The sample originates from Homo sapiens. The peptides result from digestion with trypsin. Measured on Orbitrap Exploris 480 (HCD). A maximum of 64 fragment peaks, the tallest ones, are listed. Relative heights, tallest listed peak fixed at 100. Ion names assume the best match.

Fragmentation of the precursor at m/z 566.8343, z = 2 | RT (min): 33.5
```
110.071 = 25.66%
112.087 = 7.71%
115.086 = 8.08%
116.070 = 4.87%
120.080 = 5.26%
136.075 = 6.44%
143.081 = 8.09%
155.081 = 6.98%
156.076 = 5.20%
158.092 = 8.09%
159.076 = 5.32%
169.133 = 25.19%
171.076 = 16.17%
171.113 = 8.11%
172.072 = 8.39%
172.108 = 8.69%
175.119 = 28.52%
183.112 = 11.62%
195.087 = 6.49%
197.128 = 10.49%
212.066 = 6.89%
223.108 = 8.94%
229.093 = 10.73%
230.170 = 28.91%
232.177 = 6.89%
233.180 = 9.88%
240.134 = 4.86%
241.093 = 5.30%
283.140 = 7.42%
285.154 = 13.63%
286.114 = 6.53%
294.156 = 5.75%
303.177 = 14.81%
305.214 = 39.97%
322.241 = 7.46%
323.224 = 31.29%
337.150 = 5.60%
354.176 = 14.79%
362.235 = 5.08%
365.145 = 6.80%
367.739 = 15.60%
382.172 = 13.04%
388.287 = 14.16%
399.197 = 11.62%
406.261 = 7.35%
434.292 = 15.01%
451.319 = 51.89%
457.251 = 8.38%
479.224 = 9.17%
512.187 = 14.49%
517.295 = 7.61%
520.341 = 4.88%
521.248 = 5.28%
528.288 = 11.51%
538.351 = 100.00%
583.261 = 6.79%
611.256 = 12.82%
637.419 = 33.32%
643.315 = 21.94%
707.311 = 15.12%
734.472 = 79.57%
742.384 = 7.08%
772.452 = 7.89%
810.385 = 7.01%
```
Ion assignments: 451.319 y1 +K[+304.2071]; 538.351 y2 +S; 637.419 y3 +V; 734.472 y4 +P; 367.739 y4++; 171.113 b2 +LG; 285.154 b3 +N; 399.197 b4 +N; 434.292 y1-NH3; 520.341 y2-H2O; 382.172 b4-NH3; 479.224 b5-NH3; 286.114 int GNN; 305.214 tag ion
First choice: LGNNPVSK[+304.2071]
Posterior probability: 99%
Alternatives: none
PTMs: a TMTpro tag on K8
Formula: C43[13C]7H86N12[15N]2O15
Precursor mass error: -2.8 ppm
Matched intensity: 43%
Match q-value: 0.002
Source protein: Apolipoprotein B-100 (APOB, P04114)
Species: Homo sapiens
Measured neutral mass: 1131.654 Da
Stretches of unproven order: L1-G2